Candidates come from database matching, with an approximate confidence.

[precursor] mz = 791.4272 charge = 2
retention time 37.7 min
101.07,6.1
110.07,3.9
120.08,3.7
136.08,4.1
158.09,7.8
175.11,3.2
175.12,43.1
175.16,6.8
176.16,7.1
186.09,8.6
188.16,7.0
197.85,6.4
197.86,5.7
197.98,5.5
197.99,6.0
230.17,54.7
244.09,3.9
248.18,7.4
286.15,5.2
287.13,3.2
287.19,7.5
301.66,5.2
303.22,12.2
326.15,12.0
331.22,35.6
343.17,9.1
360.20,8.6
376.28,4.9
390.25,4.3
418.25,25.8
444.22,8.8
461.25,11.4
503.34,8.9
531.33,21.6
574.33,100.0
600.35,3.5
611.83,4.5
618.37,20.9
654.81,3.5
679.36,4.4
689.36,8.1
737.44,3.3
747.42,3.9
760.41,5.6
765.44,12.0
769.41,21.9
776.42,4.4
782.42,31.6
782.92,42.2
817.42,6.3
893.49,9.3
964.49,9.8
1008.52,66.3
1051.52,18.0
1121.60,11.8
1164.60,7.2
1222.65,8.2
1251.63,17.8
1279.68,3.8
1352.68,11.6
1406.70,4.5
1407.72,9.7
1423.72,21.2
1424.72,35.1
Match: [TMT6plex]-TSLSFQDLTGQR - almost certain
Formula: C65[13C]4H113N18[15N]O23; Monoisotopic mass: 1580.8361 Da; Cleavages seen: 11 of 11; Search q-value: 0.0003; Taxon: Oceanidesulfovibrio marinus; Neutral mass: 1580.840 Da; Peptide ends: one end was not made by the enzyme; Order not fixed by the main ion series: none
Assignments:
ion	m/z
y1	175.12
y3	360.20
y4	461.25
y5	574.33
y6	689.36
y7	817.42
y8	964.49
y9	1051.52
y10	1164.60
y11	1251.63
b1	331.22
b2	418.25
b3	531.33
b4	618.37
b5	765.44
b6	893.49
b7	1008.52
b8	1121.60
b9	1222.65
b10	1279.68
y1-NH3	158.09
y2-NH3	286.15
y3-NH3	343.17
y4-NH3	444.22
b4-H2O	600.35
b5-H2O	747.42
a1	303.22
a2	390.25
a3	503.34
a5	737.44
precursor-H2O++	782.42
int(GQ)	186.09
int(QD)	244.09
int(TGQ)	287.13
Q immonium	101.07
F immonium	120.08
whole tag	230.17
precursor-H2O++ isotope	782.92

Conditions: Sample: Oceanidesulfovibrio marinus. Cells lysed by sonication in 8 M urea; reduced, alkylated, trypsin digested; TMT labelled, pooled; high-pH reverse-phase fractionation; nanoLC-MS/MS on Q Exactive Plus, NSI positive mode, data-dependent acquisition. Recorded for this sample: run type: fraction series; strain: CS1; material: cells. The protease used was trypsin. Instrument: Q Exactive Plus (fragmentation by HCD).